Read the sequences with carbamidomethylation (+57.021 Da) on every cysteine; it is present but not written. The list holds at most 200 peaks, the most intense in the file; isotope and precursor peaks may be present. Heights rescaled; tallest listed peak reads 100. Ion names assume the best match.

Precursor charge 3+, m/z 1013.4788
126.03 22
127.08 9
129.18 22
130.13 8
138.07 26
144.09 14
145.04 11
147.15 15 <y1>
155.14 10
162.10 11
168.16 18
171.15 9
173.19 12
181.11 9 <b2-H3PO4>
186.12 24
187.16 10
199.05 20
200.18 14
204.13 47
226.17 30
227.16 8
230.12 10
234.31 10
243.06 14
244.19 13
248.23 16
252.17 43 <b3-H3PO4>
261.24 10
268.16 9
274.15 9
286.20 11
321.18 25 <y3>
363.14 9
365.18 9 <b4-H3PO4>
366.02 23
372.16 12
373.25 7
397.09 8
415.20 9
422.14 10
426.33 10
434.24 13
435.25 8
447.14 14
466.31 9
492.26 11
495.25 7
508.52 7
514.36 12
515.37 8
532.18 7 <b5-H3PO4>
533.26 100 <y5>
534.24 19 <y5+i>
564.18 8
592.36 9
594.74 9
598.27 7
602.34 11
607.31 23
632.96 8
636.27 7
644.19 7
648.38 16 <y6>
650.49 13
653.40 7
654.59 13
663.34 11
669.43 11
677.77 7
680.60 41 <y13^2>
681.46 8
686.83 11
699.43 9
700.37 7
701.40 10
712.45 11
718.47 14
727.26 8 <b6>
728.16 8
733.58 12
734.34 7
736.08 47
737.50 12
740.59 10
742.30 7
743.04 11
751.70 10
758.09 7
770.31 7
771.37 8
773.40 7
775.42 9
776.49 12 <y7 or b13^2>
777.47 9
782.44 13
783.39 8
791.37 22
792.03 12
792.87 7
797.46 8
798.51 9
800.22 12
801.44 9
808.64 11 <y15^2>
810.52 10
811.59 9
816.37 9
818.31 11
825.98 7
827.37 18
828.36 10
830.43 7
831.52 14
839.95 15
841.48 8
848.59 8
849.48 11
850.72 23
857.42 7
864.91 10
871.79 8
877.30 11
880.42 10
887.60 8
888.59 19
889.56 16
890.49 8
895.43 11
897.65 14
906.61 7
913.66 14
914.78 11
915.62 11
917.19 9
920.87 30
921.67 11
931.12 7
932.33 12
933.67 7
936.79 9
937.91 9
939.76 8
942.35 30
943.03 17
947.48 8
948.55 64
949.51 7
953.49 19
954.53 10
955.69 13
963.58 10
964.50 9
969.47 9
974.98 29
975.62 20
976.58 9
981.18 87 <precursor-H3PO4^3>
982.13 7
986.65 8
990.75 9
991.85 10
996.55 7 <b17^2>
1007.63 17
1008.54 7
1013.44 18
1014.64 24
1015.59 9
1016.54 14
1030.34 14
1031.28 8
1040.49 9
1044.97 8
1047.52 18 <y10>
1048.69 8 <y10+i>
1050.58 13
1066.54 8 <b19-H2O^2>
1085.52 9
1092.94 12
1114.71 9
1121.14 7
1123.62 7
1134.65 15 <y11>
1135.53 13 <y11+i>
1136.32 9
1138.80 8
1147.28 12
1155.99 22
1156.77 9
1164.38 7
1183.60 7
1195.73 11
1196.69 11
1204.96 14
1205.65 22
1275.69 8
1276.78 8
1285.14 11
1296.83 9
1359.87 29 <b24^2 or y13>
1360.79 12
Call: T(+79.97)PALS(+79.97)PQRPLTTQQPQSGTLKDPDSSK, probability 0.75 / TPALS(+79.97)PQRPLTT(+79.97)QQPQSGTLKDPDSSK, probability 0.10 / TPALS(+79.97)PQRPLT(+79.97)TQQPQSGTLKDPDSSK, probability 0.05
The peaks do not settle the modification site.
Taxon: Homo sapiens

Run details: The origin of the sample is Homo sapiens. Experimental condition: material: fresh frozen brain tissue; clinical group: normal brain. What were the spectra measured on? Orbitrap Fusion Lumos. Expect fragment mass errors of up to 0.5 m/z.